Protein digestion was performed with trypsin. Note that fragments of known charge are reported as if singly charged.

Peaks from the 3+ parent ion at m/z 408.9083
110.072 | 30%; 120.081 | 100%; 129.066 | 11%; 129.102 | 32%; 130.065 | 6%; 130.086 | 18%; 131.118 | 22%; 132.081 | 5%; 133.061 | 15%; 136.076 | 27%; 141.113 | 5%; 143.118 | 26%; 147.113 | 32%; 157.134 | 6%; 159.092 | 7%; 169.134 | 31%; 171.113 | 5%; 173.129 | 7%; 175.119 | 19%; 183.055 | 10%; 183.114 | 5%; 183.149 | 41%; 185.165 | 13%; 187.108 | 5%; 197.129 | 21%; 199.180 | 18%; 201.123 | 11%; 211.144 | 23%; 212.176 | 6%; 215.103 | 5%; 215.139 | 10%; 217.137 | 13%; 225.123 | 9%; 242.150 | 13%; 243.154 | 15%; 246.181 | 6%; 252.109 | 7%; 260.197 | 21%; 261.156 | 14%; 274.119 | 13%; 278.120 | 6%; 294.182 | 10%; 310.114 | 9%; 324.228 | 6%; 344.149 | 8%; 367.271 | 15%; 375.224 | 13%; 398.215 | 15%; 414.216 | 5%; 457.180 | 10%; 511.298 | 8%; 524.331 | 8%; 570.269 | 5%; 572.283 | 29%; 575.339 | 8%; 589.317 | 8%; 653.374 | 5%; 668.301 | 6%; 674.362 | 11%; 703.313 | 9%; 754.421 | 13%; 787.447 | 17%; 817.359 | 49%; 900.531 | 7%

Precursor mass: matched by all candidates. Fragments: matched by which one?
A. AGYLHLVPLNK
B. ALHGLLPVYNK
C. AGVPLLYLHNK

Answer: C

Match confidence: 99%
Explained peaks: 147.11 is y1; 261.16 is y2; 398.22 is y3; 511.30 is y4; 674.36 is y5; 787.45 is y6; 900.53 is y7; 129.07 is b2; 129.10 is y1-H2O; 130.09 is y1-NH3; 110.07 is immonium H; 136.08 is immonium Y